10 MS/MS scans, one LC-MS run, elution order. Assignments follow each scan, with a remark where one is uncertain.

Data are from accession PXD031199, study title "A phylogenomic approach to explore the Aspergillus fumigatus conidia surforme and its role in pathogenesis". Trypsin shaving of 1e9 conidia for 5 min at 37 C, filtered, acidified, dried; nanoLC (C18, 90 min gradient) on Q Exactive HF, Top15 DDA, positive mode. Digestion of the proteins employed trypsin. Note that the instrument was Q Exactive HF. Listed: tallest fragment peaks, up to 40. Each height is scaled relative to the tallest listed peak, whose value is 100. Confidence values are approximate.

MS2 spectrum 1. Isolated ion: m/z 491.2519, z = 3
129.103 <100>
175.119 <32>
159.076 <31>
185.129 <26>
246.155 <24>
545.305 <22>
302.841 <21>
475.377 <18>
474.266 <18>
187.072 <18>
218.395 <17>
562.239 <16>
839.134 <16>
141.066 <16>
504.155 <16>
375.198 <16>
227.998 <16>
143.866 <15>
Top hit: GEEAVKDPTAVEAR - 0.90
Mods: none | Formula: C61H102N18O24 | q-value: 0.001
Assigned peaks:
129.103 <100> = unassigned
175.119 <32> = y1
159.076 <31> = a2
185.129 <26> = unassigned
246.155 <24> = y2
545.305 <22> = y5
302.841 <21> = unassigned
475.377 <18> = unassigned
474.266 <18> = y4
187.072 <18> = b2
218.395 <17> = unassigned
562.239 <16> = unassigned
839.134 <16> = unassigned
141.066 <16> = unassigned
504.155 <16> = unassigned
375.198 <16> = y3
227.998 <16> = unassigned
143.866 <15> = unassigned

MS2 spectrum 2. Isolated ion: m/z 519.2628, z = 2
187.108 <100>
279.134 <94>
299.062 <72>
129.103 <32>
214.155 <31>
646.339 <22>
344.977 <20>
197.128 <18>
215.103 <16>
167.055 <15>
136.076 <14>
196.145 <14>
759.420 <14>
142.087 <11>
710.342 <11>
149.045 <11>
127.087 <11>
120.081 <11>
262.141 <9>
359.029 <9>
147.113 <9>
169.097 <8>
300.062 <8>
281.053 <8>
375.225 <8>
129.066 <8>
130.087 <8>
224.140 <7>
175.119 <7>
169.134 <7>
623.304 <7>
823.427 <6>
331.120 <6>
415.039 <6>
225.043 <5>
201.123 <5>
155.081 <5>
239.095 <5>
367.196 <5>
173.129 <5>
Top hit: DVLSTM[+15.9949]IDK - 0.95
Mods: oxidation on M6 | Formula: C43H76N10O17S | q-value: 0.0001
Assigned peaks:
187.108 <100> = a2
279.134 <94> = unassigned
299.062 <72> = unassigned
129.103 <32> = y1-H2O
214.155 <31> = unassigned
646.339 <22> = y6-CH4SO
344.977 <20> = unassigned
197.128 <18> = unassigned
215.103 <16> = b2
167.055 <15> = unassigned
136.076 <14> = unassigned
196.145 <14> = unassigned
759.420 <14> = unassigned
142.087 <11> = unassigned
710.342 <11> = y6
149.045 <11> = unassigned
127.087 <11> = unassigned
120.081 <11> = unassigned
262.141 <9> = y2
359.029 <9> = unassigned
147.113 <9> = y1
169.097 <8> = unassigned
300.062 <8> = unassigned
281.053 <8> = unassigned
375.225 <8> = y3
129.066 <8> = unassigned
130.087 <8> = y1-NH3
224.140 <7> = unassigned
175.119 <7> = unassigned
169.134 <7> = unassigned
623.304 <7> = y5
823.427 <6> = y7
331.120 <6> = unassigned
415.039 <6> = unassigned
225.043 <5> = unassigned
201.123 <5> = unassigned
155.081 <5> = unassigned
239.095 <5> = unassigned
367.196 <5> = unassigned
173.129 <5> = unassigned

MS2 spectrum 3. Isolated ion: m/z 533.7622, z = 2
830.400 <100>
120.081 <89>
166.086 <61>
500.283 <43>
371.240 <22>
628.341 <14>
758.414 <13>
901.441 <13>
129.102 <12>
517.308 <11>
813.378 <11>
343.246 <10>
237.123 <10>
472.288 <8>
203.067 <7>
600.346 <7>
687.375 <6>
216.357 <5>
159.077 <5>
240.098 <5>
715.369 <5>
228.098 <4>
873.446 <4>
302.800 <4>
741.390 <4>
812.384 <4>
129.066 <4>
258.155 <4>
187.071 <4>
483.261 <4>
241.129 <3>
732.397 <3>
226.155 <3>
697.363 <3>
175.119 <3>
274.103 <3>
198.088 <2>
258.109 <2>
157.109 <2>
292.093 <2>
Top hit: RTIEQSDAF - 0.99
Mods: none | Formula: C45H71N13O17 | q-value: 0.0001
Assigned peaks:
830.400 <100> = b7
120.081 <89> = immonium F
166.086 <61> = y1
500.283 <43> = b4
371.240 <22> = b3
628.341 <14> = b5
758.414 <13> = unassigned
901.441 <13> = b8
129.102 <12> = unassigned
517.308 <11> = unassigned
813.378 <11> = b7-NH3
343.246 <10> = a3
237.123 <10> = y2
472.288 <8> = a4
203.067 <7> = SD internal
600.346 <7> = a5
687.375 <6> = a6
216.357 <5> = unassigned
159.077 <5> = DA-CO internal
240.098 <5> = EQ-H2O internal
715.369 <5> = b6
228.098 <4> = unassigned
873.446 <4> = a8
302.800 <4> = unassigned
741.390 <4> = unassigned
812.384 <4> = b7-H2O
129.066 <4> = unassigned
258.155 <4> = b2
187.071 <4> = DA internal
483.261 <4> = b4-NH3
241.129 <3> = b2-NH3
732.397 <3> = unassigned
226.155 <3> = unassigned
697.363 <3> = b6-H2O
175.119 <3> = unassigned
274.103 <3> = SDA internal
198.088 <2> = unassigned
258.109 <2> = EQ internal
157.109 <2> = unassigned
292.093 <2> = unassigned

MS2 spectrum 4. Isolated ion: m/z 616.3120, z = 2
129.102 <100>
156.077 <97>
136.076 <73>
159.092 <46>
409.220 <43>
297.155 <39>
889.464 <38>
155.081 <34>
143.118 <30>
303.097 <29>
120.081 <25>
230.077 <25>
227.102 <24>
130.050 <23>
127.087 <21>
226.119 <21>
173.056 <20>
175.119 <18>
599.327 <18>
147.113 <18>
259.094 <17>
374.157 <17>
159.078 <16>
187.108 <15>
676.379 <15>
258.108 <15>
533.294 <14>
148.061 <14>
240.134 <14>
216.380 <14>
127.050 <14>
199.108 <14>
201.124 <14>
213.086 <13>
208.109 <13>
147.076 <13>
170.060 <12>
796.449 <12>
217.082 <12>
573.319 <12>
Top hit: GDGIGAEVAESVK - 0.85
Mods: none | Formula: C51H86N14O21 | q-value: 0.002
Assigned peaks:
129.102 <100> = y1-H2O
156.077 <97> = unassigned
136.076 <73> = unassigned
159.092 <46> = unassigned
409.220 <43> = unassigned
297.155 <39> = unassigned
889.464 <38> = y9
155.081 <34> = unassigned
143.118 <30> = unassigned
303.097 <29> = unassigned
120.081 <25> = unassigned
230.077 <25> = b3
227.102 <24> = unassigned
130.050 <23> = unassigned
127.087 <21> = unassigned
226.119 <21> = unassigned
173.056 <20> = b2
175.119 <18> = unassigned
599.327 <18> = unassigned
147.113 <18> = y1
259.094 <17> = unassigned
374.157 <17> = unassigned
159.078 <16> = unassigned
187.108 <15> = unassigned
676.379 <15> = unassigned
258.108 <15> = unassigned
533.294 <14> = y5
148.061 <14> = unassigned
240.134 <14> = unassigned
216.380 <14> = unassigned
127.050 <14> = unassigned
199.108 <14> = unassigned
201.124 <14> = unassigned
213.086 <13> = unassigned
208.109 <13> = unassigned
147.076 <13> = unassigned
170.060 <12> = unassigned
796.449 <12> = unassigned
217.082 <12> = unassigned
573.319 <12> = unassigned

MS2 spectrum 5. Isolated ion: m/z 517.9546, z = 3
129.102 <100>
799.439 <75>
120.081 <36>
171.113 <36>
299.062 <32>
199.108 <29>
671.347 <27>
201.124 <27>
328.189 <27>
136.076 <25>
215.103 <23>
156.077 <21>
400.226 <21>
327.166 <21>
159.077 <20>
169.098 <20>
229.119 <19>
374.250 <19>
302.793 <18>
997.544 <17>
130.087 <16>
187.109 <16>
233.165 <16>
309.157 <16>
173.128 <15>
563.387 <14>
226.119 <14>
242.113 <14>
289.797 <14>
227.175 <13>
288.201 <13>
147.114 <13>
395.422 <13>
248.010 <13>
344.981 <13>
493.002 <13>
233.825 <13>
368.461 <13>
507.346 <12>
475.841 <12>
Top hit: VDLLNPTPQAEARK - 0.90
Mods: none | Formula: C67H114N20O22 | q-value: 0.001
Assigned peaks:
129.102 <100> = y1-H2O
799.439 <75> = y7
120.081 <36> = unassigned
171.113 <36> = unassigned
299.062 <32> = unassigned
199.108 <29> = unassigned
671.347 <27> = unassigned
201.124 <27> = unassigned
328.189 <27> = b3
136.076 <25> = unassigned
215.103 <23> = b2
156.077 <21> = unassigned
400.226 <21> = y7²⁺
327.166 <21> = TPQ internal
159.077 <20> = unassigned
169.098 <20> = unassigned
229.119 <19> = unassigned
374.250 <19> = y3
302.793 <18> = unassigned
997.544 <17> = y9
130.087 <16> = y1-NH3
187.109 <16> = a2
233.165 <16> = unassigned
309.157 <16> = TPQ-H2O internal
173.128 <15> = unassigned
563.387 <14> = unassigned
226.119 <14> = unassigned
242.113 <14> = unassigned
289.797 <14> = unassigned
227.175 <13> = unassigned
288.201 <13> = unassigned
147.114 <13> = y1
395.422 <13> = unassigned
248.010 <13> = unassigned
344.981 <13> = unassigned
493.002 <13> = unassigned
233.825 <13> = unassigned
368.461 <13> = unassigned
507.346 <12> = unassigned
475.841 <12> = unassigned

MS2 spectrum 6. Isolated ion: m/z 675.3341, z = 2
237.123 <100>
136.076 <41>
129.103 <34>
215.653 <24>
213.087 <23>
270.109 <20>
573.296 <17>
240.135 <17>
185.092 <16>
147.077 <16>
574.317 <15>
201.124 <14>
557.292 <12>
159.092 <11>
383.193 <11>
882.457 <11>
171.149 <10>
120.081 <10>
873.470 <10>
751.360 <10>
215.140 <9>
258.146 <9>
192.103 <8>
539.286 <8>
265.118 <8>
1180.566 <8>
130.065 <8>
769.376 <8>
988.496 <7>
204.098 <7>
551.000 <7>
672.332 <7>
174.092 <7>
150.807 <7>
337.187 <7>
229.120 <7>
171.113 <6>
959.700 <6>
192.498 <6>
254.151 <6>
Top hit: TYPDGLEKELGGA - 0.99
Mods: none | Formula: C59H92N14O22 | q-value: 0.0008
Assigned peaks:
237.123 <100> = a2
136.076 <41> = immonium Y
129.103 <34> = unassigned
215.653 <24> = unassigned
213.087 <23> = unassigned
270.109 <20> = PDG internal
573.296 <17> = unassigned
240.135 <17> = unassigned
185.092 <16> = unassigned
147.077 <16> = y2
574.317 <15> = y6
201.124 <14> = unassigned
557.292 <12> = y6-NH3
159.092 <11> = unassigned
383.193 <11> = PDGL internal
882.457 <11> = unassigned
171.149 <10> = unassigned
120.081 <10> = unassigned
873.470 <10> = y9
751.360 <10> = unassigned
215.140 <9> = unassigned
258.146 <9> = unassigned
192.103 <8> = unassigned
539.286 <8> = unassigned
265.118 <8> = b2
1180.566 <8> = unassigned
130.065 <8> = unassigned
769.376 <8> = unassigned
988.496 <7> = y10
204.098 <7> = y3
551.000 <7> = unassigned
672.332 <7> = unassigned
174.092 <7> = unassigned
150.807 <7> = unassigned
337.187 <7> = unassigned
229.120 <7> = unassigned
171.113 <6> = unassigned
959.700 <6> = unassigned
192.498 <6> = unassigned
254.151 <6> = unassigned

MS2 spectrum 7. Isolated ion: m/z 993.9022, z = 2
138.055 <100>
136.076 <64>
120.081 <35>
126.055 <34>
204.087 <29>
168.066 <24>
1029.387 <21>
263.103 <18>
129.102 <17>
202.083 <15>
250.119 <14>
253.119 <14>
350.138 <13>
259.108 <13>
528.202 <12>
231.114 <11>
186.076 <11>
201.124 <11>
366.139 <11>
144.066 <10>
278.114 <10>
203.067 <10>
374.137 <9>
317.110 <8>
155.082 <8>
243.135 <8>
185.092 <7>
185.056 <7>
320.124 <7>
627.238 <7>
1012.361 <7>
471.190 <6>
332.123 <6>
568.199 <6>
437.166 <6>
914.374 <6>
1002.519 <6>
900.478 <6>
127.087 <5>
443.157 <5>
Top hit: GPSGNDGGNSADIEFDSNYA - 0.90
Mods: none | Formula: C81H115N23O36 | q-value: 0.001
Assigned peaks:
138.055 <100> = unassigned
136.076 <64> = immonium Y
120.081 <35> = immonium F
126.055 <34> = unassigned
204.087 <29> = unassigned
168.066 <24> = unassigned
1029.387 <21> = b12
263.103 <18> = unassigned
129.102 <17> = unassigned
202.083 <15> = unassigned
250.119 <14> = unassigned
253.119 <14> = y2
350.138 <13> = y3-NH3
259.108 <13> = unassigned
528.202 <12> = b6
231.114 <11> = unassigned
186.076 <11> = unassigned
201.124 <11> = unassigned
366.139 <11> = unassigned
144.066 <10> = unassigned
278.114 <10> = unassigned
203.067 <10> = unassigned
374.137 <9> = unassigned
317.110 <8> = DSN internal
155.082 <8> = b2
243.135 <8> = unassigned
185.092 <7> = unassigned
185.056 <7> = unassigned
320.124 <7> = unassigned
627.238 <7> = unassigned
1012.361 <7> = b12-NH3
471.190 <6> = unassigned
332.123 <6> = unassigned
568.199 <6> = b7-NH3
437.166 <6> = y4-NH3
914.374 <6> = unassigned
1002.519 <6> = unassigned
900.478 <6> = unassigned
127.087 <5> = a2
443.157 <5> = unassigned

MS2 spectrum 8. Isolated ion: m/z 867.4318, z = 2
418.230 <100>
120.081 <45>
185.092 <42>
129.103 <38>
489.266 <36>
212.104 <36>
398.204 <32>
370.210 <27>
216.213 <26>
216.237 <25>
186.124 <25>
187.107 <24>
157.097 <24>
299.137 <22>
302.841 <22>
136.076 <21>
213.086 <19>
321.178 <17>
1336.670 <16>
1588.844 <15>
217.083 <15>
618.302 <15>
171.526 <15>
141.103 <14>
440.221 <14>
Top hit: SPNVELLDTFEAPSSK - 0.90
Mods: none | Formula: C76H120N18O28 | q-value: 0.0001
Assigned peaks:
418.230 <100> = y4
120.081 <45> = immonium F
185.092 <42> = b2
129.103 <38> = y1-H2O
489.266 <36> = y5
212.104 <36> = PN internal
398.204 <32> = b4
370.210 <27> = a4
216.213 <26> = unassigned
216.237 <25> = unassigned
186.124 <25> = unassigned
187.107 <24> = unassigned
157.097 <24> = a2
299.137 <22> = b3
302.841 <22> = unassigned
136.076 <21> = unassigned
213.086 <19> = unassigned
321.178 <17> = y3
1336.670 <16> = y12
1588.844 <15> = unassigned
217.083 <15> = DT internal
618.302 <15> = y6
171.526 <15> = unassigned
141.103 <14> = unassigned
440.221 <14> = unassigned

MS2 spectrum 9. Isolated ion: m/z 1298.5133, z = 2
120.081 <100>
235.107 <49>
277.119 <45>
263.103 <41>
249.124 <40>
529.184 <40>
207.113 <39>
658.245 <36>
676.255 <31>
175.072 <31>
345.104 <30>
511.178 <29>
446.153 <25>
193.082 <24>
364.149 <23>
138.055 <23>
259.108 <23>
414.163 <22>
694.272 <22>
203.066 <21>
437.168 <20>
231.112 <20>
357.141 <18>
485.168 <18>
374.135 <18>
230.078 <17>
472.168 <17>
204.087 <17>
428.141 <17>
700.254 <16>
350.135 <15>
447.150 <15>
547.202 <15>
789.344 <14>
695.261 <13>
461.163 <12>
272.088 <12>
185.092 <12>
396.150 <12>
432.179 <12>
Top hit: DGGDTTFIGGPSGDDGGNSASFEFDSS - 0.60
Assigned peaks:
120.081 <100> = immonium F
235.107 <49> = unassigned
277.119 <45> = unassigned
263.103 <41> = unassigned
249.124 <40> = unassigned
529.184 <40> = unassigned
207.113 <39> = unassigned
658.245 <36> = unassigned
676.255 <31> = b7-H2O
175.072 <31> = y2-H2O
345.104 <30> = b4
511.178 <29> = unassigned
446.153 <25> = b5
193.082 <24> = y2
364.149 <23> = SFE internal
138.055 <23> = unassigned
259.108 <23> = unassigned
414.163 <22> = unassigned
694.272 <22> = b7
203.066 <21> = unassigned
437.168 <20> = y4-H2O
231.112 <20> = unassigned
357.141 <18> = PSGD internal
485.168 <18> = unassigned
374.135 <18> = unassigned
230.078 <17> = b3
472.168 <17> = PSGDD internal
204.087 <17> = unassigned
428.141 <17> = b5-H2O
700.254 <16> = unassigned
350.135 <15> = FDS internal
447.150 <15> = unassigned
547.202 <15> = b6
789.344 <14> = b8-H2O
695.261 <13> = unassigned
461.163 <12> = unassigned
272.088 <12> = unassigned
185.092 <12> = unassigned
396.150 <12> = unassigned
432.179 <12> = unassigned

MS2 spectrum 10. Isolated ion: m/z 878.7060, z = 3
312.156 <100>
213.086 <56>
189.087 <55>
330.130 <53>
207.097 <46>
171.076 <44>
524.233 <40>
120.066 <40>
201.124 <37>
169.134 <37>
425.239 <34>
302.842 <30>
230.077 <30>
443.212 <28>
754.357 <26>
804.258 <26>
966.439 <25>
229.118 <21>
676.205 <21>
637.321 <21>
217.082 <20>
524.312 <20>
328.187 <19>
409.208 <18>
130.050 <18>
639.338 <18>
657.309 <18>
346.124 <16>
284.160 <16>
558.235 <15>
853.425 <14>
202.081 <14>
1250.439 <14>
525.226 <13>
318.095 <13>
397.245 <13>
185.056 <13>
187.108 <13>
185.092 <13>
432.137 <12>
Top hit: NDSDDEQTEDTPDPVDIVDDVLST - 0.90
Mods: none | Formula: C106H164N26O52 | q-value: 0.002
Assigned peaks:
312.156 <100> = DPV internal
213.086 <56> = unassigned
189.087 <55> = y2-H2O
330.130 <53> = VDD internal
207.097 <46> = y2
171.076 <44> = unassigned
524.233 <40> = PDPVD internal
120.066 <40> = y1
201.124 <37> = unassigned
169.134 <37> = unassigned
425.239 <34> = PVDI internal
302.842 <30> = unassigned
230.077 <30> = b2
443.212 <28> = DIVD internal
754.357 <26> = unassigned
804.258 <26> = b7
966.439 <25> = unassigned
229.118 <21> = unassigned
676.205 <21> = b6
637.321 <21> = PDPVDI internal
217.082 <20> = unassigned
524.312 <20> = PVDIV internal
328.187 <19> = VDI internal
409.208 <18> = PDPV internal
130.050 <18> = unassigned
639.338 <18> = PVDIVD internal
657.309 <18> = unassigned
346.124 <16> = TED internal
284.160 <16> = unassigned
558.235 <15> = unassigned
853.425 <14> = unassigned
202.081 <14> = a2
1250.439 <14> = b11
525.226 <13> = unassigned
318.095 <13> = DSD internal
397.245 <13> = unassigned
185.056 <13> = unassigned
187.108 <13> = unassigned
185.092 <13> = unassigned
432.137 <12> = b4